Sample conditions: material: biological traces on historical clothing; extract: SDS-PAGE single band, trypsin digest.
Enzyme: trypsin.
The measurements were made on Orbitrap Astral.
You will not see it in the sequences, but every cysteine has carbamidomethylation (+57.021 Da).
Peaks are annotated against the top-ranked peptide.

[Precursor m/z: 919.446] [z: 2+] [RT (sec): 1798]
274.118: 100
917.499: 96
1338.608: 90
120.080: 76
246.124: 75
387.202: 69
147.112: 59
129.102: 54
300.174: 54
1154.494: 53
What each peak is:
* 147.112 = y1
* 1338.608 = y12
* 274.118 = b2
* 387.202 = b3
* 129.102 = y1-H2O
* 246.124 = a2
* 120.080 = immonium F
First choice: SWILPSSESEFEEGIK - 90%
Formula: C83H124N18O29; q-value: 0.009; Precursor neutral mass: 1836.877 Da